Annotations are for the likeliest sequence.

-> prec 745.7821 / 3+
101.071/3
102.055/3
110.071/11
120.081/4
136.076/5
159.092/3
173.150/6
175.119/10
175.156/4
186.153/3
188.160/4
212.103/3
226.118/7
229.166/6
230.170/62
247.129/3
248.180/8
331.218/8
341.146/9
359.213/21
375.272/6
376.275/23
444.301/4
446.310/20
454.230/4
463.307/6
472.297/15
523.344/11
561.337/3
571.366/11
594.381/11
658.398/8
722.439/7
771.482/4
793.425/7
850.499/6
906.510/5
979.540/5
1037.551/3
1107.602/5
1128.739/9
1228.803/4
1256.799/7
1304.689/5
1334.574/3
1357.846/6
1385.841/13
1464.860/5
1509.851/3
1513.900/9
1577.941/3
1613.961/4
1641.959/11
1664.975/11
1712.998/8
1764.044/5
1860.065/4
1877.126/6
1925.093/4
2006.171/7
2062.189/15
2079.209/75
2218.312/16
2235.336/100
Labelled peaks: y1 +K[TMT6plex] = 376.28 | y2 +F = 523.34 | y3 +A = 594.38 | y4 +Q = 722.44 | y5 +Q = 850.50 | y6 +E = 979.54 | y7 +Q = 1107.60 | y8 +K[TMT6plex] = 1464.86 | y9 +L = 1577.94 | y10 +S = 1664.98 | y11 +V = 1764.04 | y12 +L = 1877.13 | b1 +[TMT6plex]-E = 359.21 | b2 +L = 472.30 | b3 +V = 571.37 | b4 +S = 658.40 | b5 +L = 771.48 | b6 +K[TMT6plex] = 1128.74 | b7 +Q = 1256.80 | b8 +E = 1385.84 | b9 +Q = 1513.90 | b10 +Q = 1641.96 | b11 +A = 1713.00 | b12 +F = 1860.07 | a1 = 331.22 | a2 = 444.30 | a7 = 1228.80 | a8 = 1357.85 | a10 = 1613.96 | p = 2235.34 | imm(Q) = 101.07 | imm(E) = 102.06 | imm(F) = 120.08 | cleaved tag = 230.17
Likeliest peptide: [TMT6plex]-ELVSLK[TMT6plex]QEQQAFK[TMT6plex]
Certainty: 99%
Alternative assignments: n/a
Theoretical neutral mass: 2234.3243 Da; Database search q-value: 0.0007; Source protein: Cytoskeleton-associated protein 4 (CKAP4, Q07065); Order not fixed by the main ion series: none

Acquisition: The sample originates from Homo sapiens. Sample conditions: material: esophageal biopsy; multiplexed: Barrett's esophagus, paired adjacent normal and non-Barrett's control biopsies. Digestion of the proteins employed trypsin. The spectra were recorded on Q Exactive HF-X. Peaks come from MaxQuant's processed lists, in which most multiply charged fragments are given as 1+.